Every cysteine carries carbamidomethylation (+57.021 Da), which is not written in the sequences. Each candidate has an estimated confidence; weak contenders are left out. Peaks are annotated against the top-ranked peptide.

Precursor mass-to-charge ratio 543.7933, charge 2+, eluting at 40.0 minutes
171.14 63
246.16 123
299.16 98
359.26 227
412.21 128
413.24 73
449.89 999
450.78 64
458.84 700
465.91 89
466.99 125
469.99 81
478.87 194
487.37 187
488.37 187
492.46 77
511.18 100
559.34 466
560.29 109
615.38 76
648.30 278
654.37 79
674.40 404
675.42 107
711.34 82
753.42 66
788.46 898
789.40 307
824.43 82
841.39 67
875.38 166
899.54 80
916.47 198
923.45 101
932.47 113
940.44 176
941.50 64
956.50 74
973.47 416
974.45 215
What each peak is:
mz,ion
246.16,y_2 +VK
359.26,y_3 +L
559.34,y_5 +AE
674.40,y_6 +D
788.46,y_7 +N
916.47,y_8 +Q
458.84,y_8++
973.47,y_9 +G
487.37,y_9++
171.14,b_2 +LG
299.16,b_3 +Q
413.24,b_4 +N
841.39,b_8
940.44,b_9 +V
449.89,y_8-H2O++
956.50,y_9-NH3
511.18,b_5-NH3
711.34,b_7-NH3
824.43,b_8-NH3
923.45,b_9-NH3
560.29,y_5 isotope
675.42,y_6 isotope
789.40,y_7 isotope
941.50,b_9 isotope
974.45,y_9 isotope
Proposed sequence: LGQNDAELVK
Est. probability: 99%
Monoisotopic mass: 1085.5717 Da | Intensity explained: 78% | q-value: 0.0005 | Protein match: Uncharacterized protein (mhp385, Q600R9) | Residues: 471-480 | Protein's organism: Mesomycoplasma hyopneumoniae | Measured neutral mass: 1085.572 Da | Stretches of unproven order: A6-E7

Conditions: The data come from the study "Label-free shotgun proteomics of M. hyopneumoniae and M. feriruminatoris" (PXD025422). Species in the dataset: Mesomycoplasma hyopneumoniae 232 and Mycoplasma feriruminatoris. Recorded for this sample: strain: 232; material: cells; medium: Hayflick medium without glucose with 0.5% sodium pyruvate; time: 48 h growth. The proteins had been digested by trypsin. The measurements used LTQ Orbitrap Velos as the mass spectrometer and CID for fragmentation. The fragment scans are low resolution (about ±0.5 m/z).